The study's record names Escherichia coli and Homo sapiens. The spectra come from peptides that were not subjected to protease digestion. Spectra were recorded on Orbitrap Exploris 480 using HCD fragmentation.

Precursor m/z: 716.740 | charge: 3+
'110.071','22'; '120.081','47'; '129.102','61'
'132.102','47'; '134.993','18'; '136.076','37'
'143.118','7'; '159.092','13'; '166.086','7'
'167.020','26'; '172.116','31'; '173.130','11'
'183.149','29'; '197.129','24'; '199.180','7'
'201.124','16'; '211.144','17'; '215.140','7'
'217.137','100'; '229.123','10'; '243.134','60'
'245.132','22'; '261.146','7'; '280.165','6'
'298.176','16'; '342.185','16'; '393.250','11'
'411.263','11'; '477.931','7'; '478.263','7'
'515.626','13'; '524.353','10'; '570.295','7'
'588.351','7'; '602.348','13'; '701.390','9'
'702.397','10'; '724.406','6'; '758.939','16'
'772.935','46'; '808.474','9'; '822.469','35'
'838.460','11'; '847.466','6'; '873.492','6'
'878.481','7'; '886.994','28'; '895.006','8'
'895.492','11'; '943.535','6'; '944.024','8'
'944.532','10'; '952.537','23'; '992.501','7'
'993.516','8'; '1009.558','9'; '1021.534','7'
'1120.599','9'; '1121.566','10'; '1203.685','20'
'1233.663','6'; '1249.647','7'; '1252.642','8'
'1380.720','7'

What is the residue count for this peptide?
19 residues.

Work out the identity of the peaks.
  217.137 a2
  243.134 y2-H2O
  132.102 y1
  772.935 b14++
  952.537 y17++
  110.071 imm. H
  245.132 b2
  342.185 b3
  298.176 internal PLS
  838.460 y7
  895.492 y16-NH3++
  411.263 internal LPLS
  944.532 b17++
  701.390 y6
  895.006 b16++
  1252.642 y11
  944.024 y17-NH3++
  261.146 y2
  1380.720 y12
  570.295 internal PMLVE
  724.406 b13++
  943.535 y17-H2O++
  847.466 y15++
  280.165 internal PLS-H2O

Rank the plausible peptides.
MLPLSLLKTAQNHPMLVEL [highly likely, 90%]

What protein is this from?
U6 snRNA-associated Sm-like protein LSm4 (LSM4, Q9Y4Z0, Homo sapiens), residues 1 to 19.